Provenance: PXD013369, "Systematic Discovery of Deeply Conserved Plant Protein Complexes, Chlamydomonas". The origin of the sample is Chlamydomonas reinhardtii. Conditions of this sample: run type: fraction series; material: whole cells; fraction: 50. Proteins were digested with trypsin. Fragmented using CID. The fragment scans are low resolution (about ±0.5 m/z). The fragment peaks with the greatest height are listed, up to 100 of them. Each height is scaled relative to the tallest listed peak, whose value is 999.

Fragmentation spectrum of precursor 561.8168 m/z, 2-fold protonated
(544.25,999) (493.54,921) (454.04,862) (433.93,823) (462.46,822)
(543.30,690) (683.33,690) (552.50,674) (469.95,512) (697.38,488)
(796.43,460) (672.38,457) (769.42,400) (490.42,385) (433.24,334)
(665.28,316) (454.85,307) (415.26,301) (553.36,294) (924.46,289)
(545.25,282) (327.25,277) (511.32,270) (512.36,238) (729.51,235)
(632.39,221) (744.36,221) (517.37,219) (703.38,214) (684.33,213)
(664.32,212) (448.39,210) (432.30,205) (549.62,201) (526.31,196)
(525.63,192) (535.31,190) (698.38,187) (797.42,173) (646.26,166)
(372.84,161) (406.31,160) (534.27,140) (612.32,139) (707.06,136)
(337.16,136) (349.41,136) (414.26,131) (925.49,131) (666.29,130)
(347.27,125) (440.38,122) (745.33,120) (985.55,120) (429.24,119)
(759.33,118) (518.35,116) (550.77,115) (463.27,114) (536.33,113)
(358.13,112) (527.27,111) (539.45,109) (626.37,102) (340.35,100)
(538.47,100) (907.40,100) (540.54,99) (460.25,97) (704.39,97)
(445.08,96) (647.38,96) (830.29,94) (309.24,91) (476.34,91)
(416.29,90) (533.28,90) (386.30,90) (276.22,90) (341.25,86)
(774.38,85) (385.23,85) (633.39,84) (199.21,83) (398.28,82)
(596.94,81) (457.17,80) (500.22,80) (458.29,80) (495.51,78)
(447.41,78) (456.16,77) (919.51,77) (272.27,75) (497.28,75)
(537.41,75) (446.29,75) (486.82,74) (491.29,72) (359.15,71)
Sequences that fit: {"VVQLGDLGHGK": 0.99}
Formula: C49H83N15O15
Error: -0.2 ppm
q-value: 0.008
Neutral mass: 1121.619 Da
Peak assignments:
199.21  b2
309.24  b3-H2O
327.25  b3
398.28  y4
440.38  b4
497.28  b5
511.32  y5
552.50  p-H2O 2+
612.32  b6
626.37  y6
683.33  y7
684.33  y7 isotope
796.43  y8
797.42  y8 isotope
919.51  b9
924.46  y9
925.49  y9 isotope